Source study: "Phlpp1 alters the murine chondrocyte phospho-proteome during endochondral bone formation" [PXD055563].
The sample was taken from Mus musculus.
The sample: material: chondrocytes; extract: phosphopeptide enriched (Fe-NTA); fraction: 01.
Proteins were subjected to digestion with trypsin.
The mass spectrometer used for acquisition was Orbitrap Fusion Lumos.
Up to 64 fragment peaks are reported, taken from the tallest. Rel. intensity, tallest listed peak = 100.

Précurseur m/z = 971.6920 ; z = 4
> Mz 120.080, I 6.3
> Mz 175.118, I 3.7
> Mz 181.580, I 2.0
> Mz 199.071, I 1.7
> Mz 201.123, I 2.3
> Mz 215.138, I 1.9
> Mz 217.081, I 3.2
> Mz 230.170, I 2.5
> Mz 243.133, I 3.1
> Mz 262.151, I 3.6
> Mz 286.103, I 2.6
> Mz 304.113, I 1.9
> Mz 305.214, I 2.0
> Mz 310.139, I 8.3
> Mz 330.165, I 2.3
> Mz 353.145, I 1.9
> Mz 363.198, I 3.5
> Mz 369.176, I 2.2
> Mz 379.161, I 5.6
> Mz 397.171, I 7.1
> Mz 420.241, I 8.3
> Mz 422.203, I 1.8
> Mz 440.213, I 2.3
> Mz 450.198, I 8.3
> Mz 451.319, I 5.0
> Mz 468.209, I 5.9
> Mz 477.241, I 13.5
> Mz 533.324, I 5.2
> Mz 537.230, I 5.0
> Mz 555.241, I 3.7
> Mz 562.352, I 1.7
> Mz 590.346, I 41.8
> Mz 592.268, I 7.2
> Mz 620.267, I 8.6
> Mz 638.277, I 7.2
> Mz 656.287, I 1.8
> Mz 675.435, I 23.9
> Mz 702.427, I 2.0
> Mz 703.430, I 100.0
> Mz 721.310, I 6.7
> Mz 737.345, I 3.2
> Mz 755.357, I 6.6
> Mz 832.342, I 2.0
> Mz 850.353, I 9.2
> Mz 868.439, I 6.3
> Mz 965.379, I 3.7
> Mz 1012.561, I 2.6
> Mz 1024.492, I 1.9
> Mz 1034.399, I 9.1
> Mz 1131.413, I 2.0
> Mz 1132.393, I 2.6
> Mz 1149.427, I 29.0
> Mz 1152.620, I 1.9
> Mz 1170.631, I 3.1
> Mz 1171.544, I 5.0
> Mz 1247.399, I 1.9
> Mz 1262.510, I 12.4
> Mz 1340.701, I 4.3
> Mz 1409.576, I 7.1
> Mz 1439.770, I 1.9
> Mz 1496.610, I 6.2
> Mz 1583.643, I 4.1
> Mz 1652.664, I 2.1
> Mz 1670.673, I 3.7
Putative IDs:
1. [TMTpro]-DLGLPPDSASTVLSSELESSSFIDS[Phospho]DEEDNTSR: 99%
Precursor mass error: +0.2 ppm; Cleavages seen: 15 of 32; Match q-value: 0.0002; Protein: Segment polarity protein dishevelled homolog DVL-1 (Dvl1, P51141); Residues: 170-202; Protein's organism: Mus musculus; Neutral mass: 3882.739 Da; Order taken from the database: P5-D7, S8-A9, S10-I23, D24-S25
Labelled peaks:
mz,ion
703.43,b4
590.35,b3
1149.43,y10-H3PO4
675.44,a4
477.24,y4
1262.51,y11-H3PO4
850.35,y7
1034.40,y9-H3PO4
310.14,int. PPD
420.24,b1
592.27,y5
397.17,int. PPDS
1409.58,y12-H3PO4
721.31,y6
120.08,Imm-F
1496.61,y13-H3PO4
468.21,int. PPDSA
533.32,b2
1340.70,b11-H2O
1583.64,y14-H3PO4
1670.67,y15-H3PO4
555.24,int. PPDSAS
175.12,y1
965.38,y8
262.15,y2
363.20,y3
217.08,int. SE
1170.63,b9
243.13,int. EL
286.10,int. SSE-H2O
1012.56,b7
330.17,int. SEL
201.12,int. TV
305.21,cleaved tag
832.34,y7-H2O
1439.77,b12-H2O
1152.62,b9-H2O
215.14,int. EL-CO
304.11,int. SSE
1247.40,y10
199.07,int. SE-H2O
562.35,a3